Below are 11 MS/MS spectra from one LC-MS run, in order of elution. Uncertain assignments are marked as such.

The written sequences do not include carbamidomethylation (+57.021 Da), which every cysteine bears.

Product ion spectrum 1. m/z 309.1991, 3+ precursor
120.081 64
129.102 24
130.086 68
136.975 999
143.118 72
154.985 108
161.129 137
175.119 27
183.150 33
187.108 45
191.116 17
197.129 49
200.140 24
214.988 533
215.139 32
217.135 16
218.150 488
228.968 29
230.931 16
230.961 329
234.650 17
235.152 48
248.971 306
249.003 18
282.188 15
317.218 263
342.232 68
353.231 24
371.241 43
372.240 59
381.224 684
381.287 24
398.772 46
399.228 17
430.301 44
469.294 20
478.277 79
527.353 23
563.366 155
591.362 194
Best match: RLEPLGLK 50%; or another sequence or form 50%
Matched peaks: 381.224 = b3-H2O; 317.218 = y3; 591.362 = b5-H2O; 478.277 = b4-H2O; 130.086 = y1-NH3; 430.301 = y4; 371.241 = a3; 129.102 = y1-H2O; 527.353 = y5; 191.116 = b3-H2O^2; 399.228 = b3

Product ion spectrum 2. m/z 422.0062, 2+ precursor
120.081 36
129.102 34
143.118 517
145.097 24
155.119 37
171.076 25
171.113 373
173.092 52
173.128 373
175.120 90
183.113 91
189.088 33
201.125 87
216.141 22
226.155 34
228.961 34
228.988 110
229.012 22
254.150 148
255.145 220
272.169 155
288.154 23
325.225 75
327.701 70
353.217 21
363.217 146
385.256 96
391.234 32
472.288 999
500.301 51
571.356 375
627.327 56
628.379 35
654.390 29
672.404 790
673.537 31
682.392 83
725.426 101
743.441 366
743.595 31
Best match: none found
A peptide near this m/z would explain some peaks: VATVSLPR, charge 2, m/z 421.76; its peaks: 171.113 = b2; 175.120 = y1; 385.256 = y3; 472.288 = y4; 571.356 = y5; 672.404 = y6; 743.441 = y7

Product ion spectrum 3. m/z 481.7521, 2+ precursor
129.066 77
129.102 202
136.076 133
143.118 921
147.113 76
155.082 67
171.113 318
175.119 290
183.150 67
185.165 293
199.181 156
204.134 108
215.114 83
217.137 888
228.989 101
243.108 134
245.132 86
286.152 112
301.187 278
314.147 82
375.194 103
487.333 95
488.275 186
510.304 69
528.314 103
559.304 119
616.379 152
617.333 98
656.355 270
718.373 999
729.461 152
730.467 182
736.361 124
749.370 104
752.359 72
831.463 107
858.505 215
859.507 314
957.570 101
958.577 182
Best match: MITELAER 95%
Monoisotopic mass: 961.4903 Da; Share of listed intensity explained: 35%; Bonds covered: 6 of 7; Stretches of unproven order: A6-E7
Matched peaks: 718.373 = y6; 217.137 = a2; 175.119 = y1; 488.275 = y4; 286.152 = y2-H2O; 831.463 = y7; 375.194 = y3; 617.333 = y5; 245.132 = b2
Likely also present: AVAGGGAVEIEIAKR, charge 3, m/z 480.94; its peaks: 171.113 = b2; 487.333 = y4; 616.379 = y5; 729.461 = y6; 858.505 = y7; 957.570 = y8

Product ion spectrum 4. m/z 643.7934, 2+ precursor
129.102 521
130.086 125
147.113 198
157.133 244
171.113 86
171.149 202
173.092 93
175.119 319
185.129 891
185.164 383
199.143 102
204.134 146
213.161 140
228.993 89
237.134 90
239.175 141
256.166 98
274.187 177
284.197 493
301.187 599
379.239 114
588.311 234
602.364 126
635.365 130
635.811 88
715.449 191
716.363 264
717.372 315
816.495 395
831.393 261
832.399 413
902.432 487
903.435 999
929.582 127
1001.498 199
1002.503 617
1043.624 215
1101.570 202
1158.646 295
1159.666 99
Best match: unassigned
A peptide near this m/z would explain some peaks: LAVVADQGGAEVR, charge 2, m/z 642.85; its peaks: 175.119 = y1; 185.129 = b2; 274.187 = y2; 284.197 = b3; 588.311 = y6; 831.393 = y8; 902.432 = y9; 1001.498 = y10

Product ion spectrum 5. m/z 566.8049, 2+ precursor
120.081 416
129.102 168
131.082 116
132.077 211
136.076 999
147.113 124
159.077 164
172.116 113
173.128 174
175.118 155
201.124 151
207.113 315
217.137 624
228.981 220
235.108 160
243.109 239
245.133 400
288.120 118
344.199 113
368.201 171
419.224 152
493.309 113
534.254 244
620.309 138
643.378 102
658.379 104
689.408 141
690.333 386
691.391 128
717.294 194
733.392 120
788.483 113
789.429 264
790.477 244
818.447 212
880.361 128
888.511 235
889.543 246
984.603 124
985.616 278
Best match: MIVVGVDGGGTK 90%
Monoisotopic mass: 1131.5958 Da; Share of listed intensity explained: 25%; Bonds covered: 6 of 11; Stretches of unproven order: M1-I2, G5-V6, G8-T11
Matched peaks: 217.137 = a2; 245.133 = b2; 690.333 = y8; 534.254 = y6; 129.102 = y1-H2O; 419.224 = y5; 147.113 = y1; 344.199 = b3

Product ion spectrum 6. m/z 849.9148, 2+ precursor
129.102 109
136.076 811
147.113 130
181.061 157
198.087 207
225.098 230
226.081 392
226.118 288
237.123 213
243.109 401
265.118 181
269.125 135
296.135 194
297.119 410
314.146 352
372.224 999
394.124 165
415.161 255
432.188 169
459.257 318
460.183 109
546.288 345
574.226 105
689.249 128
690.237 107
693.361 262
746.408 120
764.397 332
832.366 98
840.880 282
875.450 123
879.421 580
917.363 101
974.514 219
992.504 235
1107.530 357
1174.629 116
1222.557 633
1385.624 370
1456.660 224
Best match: unknown
A peptide near this m/z would explain some peaks: QNAYDDIDAFSSPQK, charge 2, m/z 849.88; its peaks: 147.113 = y1; 243.109 = b2; 314.146 = b3; 372.224 = y3; 459.257 = y4; 546.288 = y5; 693.361 = y6; 764.397 = y7; 879.421 = y8; 992.504 = y9; 1107.530 = y10; 1222.557 = y11; 1385.624 = y12; 1456.660 = y13

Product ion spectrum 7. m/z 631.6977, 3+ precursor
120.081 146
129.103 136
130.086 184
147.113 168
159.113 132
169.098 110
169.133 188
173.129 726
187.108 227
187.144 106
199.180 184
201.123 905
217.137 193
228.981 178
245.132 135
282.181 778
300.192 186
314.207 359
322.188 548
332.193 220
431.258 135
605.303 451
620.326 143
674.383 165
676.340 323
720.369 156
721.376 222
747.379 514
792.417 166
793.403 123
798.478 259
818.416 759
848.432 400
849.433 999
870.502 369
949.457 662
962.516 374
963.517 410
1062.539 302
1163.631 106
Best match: not identified
A peptide near this m/z would explain some peaks: VSLLGATGMVGQK, charge 2, m/z 630.85; its peaks: 147.113 = y1; 187.108 = b2; 300.192 = b3; 332.193 = y3; 431.258 = y4; 720.369 = y7; 848.432 = y9

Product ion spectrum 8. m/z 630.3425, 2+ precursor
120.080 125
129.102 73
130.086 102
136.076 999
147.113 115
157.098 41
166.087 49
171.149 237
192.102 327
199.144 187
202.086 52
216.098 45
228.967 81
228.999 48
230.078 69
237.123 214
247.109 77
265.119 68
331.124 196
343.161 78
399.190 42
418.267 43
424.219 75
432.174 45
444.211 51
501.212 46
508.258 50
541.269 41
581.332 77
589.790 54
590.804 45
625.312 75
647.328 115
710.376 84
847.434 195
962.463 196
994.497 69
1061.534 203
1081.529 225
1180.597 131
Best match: unknown

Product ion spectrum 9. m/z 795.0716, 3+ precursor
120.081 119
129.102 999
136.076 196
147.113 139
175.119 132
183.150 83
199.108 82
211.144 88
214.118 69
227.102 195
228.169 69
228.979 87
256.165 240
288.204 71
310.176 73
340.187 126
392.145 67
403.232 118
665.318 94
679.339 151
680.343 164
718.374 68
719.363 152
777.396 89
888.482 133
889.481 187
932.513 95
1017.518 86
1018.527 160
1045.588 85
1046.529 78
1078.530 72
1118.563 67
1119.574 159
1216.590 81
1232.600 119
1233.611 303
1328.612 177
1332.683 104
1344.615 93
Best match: no peptide assigned
A peptide near this m/z would explain some peaks: VGVVNTEGLDVSEIR, charge 2, m/z 793.92; its peaks: 175.119 = y1; 256.165 = b3; 288.204 = y2; 718.374 = y6; 888.482 = y8; 1017.518 = y9; 1118.563 = y10

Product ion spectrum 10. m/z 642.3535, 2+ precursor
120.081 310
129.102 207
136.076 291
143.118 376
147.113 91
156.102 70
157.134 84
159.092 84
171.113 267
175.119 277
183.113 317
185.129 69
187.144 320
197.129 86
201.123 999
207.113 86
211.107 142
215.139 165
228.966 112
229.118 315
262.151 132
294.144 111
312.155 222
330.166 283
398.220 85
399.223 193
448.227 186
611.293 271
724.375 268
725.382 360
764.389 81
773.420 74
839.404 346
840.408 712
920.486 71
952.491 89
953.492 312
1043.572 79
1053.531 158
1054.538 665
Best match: no peptide assigned
A peptide near this m/z would explain some peaks: EVTLDLYWSR, charge 2, m/z 641.33; its peaks: 175.119 = y1; 229.118 = b2; 262.151 = y2; 330.166 = b3; 448.227 = y3; 611.293 = y4; 724.375 = y5; 839.404 = y6; 952.491 = y7; 1053.531 = y8

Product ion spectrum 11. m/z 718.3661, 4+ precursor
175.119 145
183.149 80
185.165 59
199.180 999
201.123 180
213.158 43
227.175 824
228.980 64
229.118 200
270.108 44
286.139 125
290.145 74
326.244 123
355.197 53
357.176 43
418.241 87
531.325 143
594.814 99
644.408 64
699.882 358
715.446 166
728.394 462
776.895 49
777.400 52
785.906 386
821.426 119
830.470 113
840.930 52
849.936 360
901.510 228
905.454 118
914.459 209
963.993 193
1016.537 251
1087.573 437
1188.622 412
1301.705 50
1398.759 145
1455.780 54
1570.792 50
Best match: none found

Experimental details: The sample: organism: Metallosphaera javensis; material: whole cells; treatment: none (host monoculture). The protein sample was treated with trypsin for digestion. MS instrument: Orbitrap Exploris 480 | fragmentation: HCD.